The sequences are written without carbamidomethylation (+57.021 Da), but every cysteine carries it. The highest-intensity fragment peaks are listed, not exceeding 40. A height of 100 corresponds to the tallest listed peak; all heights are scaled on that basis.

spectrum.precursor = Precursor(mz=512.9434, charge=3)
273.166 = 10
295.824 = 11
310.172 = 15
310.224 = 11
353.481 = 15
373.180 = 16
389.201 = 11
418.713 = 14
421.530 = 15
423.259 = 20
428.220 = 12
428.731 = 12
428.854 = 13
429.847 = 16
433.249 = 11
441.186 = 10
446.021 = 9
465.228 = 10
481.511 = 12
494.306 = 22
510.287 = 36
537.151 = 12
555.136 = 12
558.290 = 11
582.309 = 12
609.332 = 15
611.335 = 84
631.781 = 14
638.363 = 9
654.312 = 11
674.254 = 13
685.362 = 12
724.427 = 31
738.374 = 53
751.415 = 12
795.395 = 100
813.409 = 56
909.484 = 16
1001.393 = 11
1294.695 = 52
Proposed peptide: ELIRDEGITSLYK (firm, 99%)
Molecular formula: C68H113N17O23; Error: -7.2 ppm; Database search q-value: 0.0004; Protein match: Mitochondrial carnitine/acylcarnitine carrier protein (SLC25A20, Q3SZA4); Taxon: Bos taurus; Observed mass: 1535.808 Da; Residues the ladder does not order: E1-L2, I3-G7, Y12-K13
Peak identities:
y2: 310.172
y3: 423.259
b4-H2O: 494.306
y4: 510.287
y10-H2O^2: 582.309
b5-H2O: 609.332
y5: 611.335
y6: 724.427
b6-H2O: 738.374
b7-H2O: 795.395
b7: 813.409
b8-NH3: 909.484
y11: 1294.695

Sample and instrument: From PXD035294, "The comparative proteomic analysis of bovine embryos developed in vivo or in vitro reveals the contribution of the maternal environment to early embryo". Organism: Bos taurus. Sample conditions: material: pool of 4 embryos; time: 4-6 cell stage. Proteolytic enzyme: trypsin. Instrument: timsTOF.